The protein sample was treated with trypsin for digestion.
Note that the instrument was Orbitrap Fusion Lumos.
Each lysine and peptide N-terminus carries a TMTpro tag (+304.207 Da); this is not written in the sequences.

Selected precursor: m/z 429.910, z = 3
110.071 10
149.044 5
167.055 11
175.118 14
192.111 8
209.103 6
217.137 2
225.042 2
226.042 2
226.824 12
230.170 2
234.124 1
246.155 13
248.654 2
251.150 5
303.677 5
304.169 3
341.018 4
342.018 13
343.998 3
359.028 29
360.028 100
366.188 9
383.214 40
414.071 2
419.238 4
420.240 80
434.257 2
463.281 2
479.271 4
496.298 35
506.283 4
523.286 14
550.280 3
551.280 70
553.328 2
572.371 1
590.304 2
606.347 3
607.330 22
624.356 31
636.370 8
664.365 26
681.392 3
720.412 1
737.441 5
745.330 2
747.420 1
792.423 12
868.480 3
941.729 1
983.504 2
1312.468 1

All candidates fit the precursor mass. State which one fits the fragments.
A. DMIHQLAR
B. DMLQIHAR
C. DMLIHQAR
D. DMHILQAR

DMLQIHAR, option B. The b and y ions that match come to 8 for A, 13 for B, 8 for C and 6 for D.

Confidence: 0.99
Interpreted peaks: {"imm(H)": 110.071, "y1": 175.118, "y3++": 192.111, "int. HA": 209.103, "y2": 246.155, "y4++": 248.654, "int. IH": 251.150, "y5-NH3++": 304.169, "y3-NH3": 366.188, "y3": 383.214, "b1": 420.240, "y4-NH3": 479.271, "y4": 496.298, "a2": 523.286, "b2": 551.280, "y5-NH3": 607.330, "y5": 624.356, "a3": 636.370, "b3": 664.365, "y6-NH3": 720.412, "y6": 737.441, "b4": 792.423, "y7": 868.480}